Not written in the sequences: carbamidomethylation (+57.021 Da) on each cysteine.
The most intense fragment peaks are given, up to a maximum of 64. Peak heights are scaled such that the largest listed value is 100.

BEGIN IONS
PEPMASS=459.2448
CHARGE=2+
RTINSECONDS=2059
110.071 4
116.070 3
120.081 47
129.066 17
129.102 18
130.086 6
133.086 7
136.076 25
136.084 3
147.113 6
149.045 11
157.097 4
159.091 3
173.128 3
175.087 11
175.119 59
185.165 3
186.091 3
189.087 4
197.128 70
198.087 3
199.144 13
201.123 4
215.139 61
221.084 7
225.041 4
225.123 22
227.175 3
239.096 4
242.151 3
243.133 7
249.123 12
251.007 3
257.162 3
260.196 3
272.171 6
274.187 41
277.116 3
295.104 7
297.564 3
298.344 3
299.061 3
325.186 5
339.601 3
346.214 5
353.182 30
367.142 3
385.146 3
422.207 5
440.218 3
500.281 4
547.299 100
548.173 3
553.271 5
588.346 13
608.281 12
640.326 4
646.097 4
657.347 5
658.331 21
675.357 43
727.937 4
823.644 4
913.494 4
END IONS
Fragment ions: y1 175.119, y2 274.187, y4 547.299, y5 675.357, b2 243.133, y2-NH3 257.162, y5-H2O 657.347, y5-NH3 658.331, b2-H2O 225.123, b3-H2O 353.182, b4-H2O 440.218, a2 215.139, internal IQ 242.151, imm W 159.091
Rank 1: EIQSWVR
Certainty: weak
Other candidates: ELQSWVR - weak

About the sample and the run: Biological source: Homo sapiens. Digestion enzyme: trypsin. Fragmentation technique: HCD.